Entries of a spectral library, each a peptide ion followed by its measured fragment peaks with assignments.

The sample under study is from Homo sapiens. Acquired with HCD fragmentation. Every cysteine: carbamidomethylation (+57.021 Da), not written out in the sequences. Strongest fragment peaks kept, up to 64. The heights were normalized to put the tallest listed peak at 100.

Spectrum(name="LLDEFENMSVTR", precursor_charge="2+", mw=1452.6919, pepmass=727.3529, msms=[(1227.533, 100, "y10"), (199.181, 78, "a2"), (983.456, 58, "y8"), (836.394, 58, "y7"), (707.349, 45, "y6"), (1112.505, 29, "y9"), (227.176, 27, "b2"), (231.097, 26), (462.269, 26, "y4"), (342.203, 24, "b3"), (469.277, 22), (245.077, 21, "int DE"), (120.081, 21, "F immonium"), (277.118, 18, "int EF"), (244.166, 17), (559.186, 17), (593.310, 16, "y5"), (129.102, 15), (175.119, 15, "y1"), (272.172, 14), (276.167, 14, "y2"), (249.123, 14, "int EF-CO"), (806.489, 11), (471.264, 11), (358.162, 11, "int LDE"), (540.816, 11), (392.145, 10, "int DEF"), (223.108, 10), (1340.618, 9, "y11"), (136.076, 9), (1210.515, 9, "y10-NH3"), (541.325, 9), (229.118, 9, "int LD"), (898.504, 9), (183.150, 8), (375.236, 8, "y3"), (211.144, 8), (425.240, 8), (658.255, 7), (1094.492, 7, "y9-H2O"), (226.155, 7), (201.123, 7, "int VT"), (749.422, 7), (147.113, 6), (242.150, 6), (548.815, 5), (226.119, 5), (217.081, 5, "int DE-CO"), (173.128, 5, "int VT-CO"), (403.747, 5), (797.459, 5), (1209.522, 5, "y10-H2O"), (818.385, 5, "y7-H2O"), (580.310, 5), (332.238, 5), (155.082, 4), (1036.562, 4), (630.260, 4), (443.252, 4), (999.516, 4), (270.157, 4), (505.229, 4, "int LDEF"), (130.087, 4), (169.098, 4)])
Match confidence: 99%